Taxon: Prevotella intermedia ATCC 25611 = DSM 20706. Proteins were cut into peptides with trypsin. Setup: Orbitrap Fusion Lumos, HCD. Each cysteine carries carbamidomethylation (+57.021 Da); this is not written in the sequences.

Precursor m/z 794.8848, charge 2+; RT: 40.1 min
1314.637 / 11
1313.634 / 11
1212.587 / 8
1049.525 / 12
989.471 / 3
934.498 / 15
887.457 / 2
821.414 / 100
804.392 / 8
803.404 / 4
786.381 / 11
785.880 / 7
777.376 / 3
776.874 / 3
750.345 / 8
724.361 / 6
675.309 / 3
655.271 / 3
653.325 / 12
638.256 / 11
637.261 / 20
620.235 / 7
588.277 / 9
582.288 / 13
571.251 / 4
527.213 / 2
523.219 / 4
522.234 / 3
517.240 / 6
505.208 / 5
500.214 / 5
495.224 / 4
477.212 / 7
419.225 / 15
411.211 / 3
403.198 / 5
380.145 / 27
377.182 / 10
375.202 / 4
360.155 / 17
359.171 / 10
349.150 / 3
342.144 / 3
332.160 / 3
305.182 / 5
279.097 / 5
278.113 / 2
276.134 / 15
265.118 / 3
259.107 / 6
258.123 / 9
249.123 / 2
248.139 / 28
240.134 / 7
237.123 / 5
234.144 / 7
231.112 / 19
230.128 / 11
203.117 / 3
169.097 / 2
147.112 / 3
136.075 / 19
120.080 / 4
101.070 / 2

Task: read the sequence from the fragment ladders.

The uncharged mass of the precursor at m/z 794.8848 (2+) is 1587.755 Da.

y series (read from the C-terminus; start 19.018, water plus a proton):
y1 147.112: +128.094 = K
y2 234.144: +87.032 = S
y3 305.182: +71.038 = A
y4 419.225: +114.043 = N
y5 582.288: +163.063 = Y
y6 653.325: +71.037 = A
y7 724.361: +71.036 = A
y8 821.414: +97.053 = P
y9 934.498: +113.084 = L/I
y10 1049.525: +115.027 = D
y11 1212.587: +163.062 = Y
y12 1313.634: +101.047 = T
From the end of the y ladder to the whole peptide (MH+): 275.13 = possibly F + Q, or K + M(+15.99)

b series, reading in from the N-terminus, initial value a proton (1.007):
b2 276.134: +275.127 = possibly F + Q, or K + M(+15.99)
b3 377.182: +101.048 = T
b5 655.271: +278.089 = possibly D + Y, or F + M, or M + M(+15.99)

So far the sequence reads {275.127}TYDLPAAYNASK, with masses in place of the unread parts. L stands for leucine or isoleucine, which have the same mass.

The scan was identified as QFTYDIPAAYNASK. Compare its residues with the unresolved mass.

Gap 275.127 -> QF (275.127)
Total: 1587.757 Da calculated, 1587.755 Da from the precursor.

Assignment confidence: 99%
Assignments: [(821.414, "y8"), (248.139, "a2"), (380.145, "internal-TYD"), (637.261, "b5-H2O"), (231.112, "internal-FT-H2O"), (136.075, "Imm-Y"), (360.155, "b3-NH3"), (276.134, "b2"), (934.498, "y9"), (419.225, "y4"), (582.288, "y5"), (1049.525, "y10"), (653.325, "y6"), (1314.637, "y12 isotope"), (786.381, "precursor-H2O 2+ isotope"), (1313.634, "y12"), (359.171, "b3-H2O"), (377.182, "b3"), (258.123, "b2-H2O"), (588.277, "internal-PAAYNA"), (1212.587, "y11"), (750.345, "b6-H2O"), (804.392, "y8-NH3"), (785.880, "precursor-H2O 2+"), (234.144, "y2"), (240.134, "internal-PAA"), (259.107, "b2-NH3"), (724.361, "y7"), (517.240, "internal-PAAYN"), (305.182, "y3"), (279.097, "internal-YD"), (403.198, "internal-PAAY"), (237.123, "internal-TY-CO"), (803.404, "y8-H2O"), (120.080, "Imm-F"), (523.219, "b4-NH3"), (265.118, "internal-TY"), (349.150, "internal-AYN"), (655.271, "b5"), (147.112, "y1"), (411.211, "y8 2+"), (522.234, "b4-H2O"), (989.471, "b9-H2O"), (249.123, "internal-FT"), (527.213, "internal-FTYD"), (101.070, "a1"), (278.113, "internal-YN"), (169.097, "internal-PA")]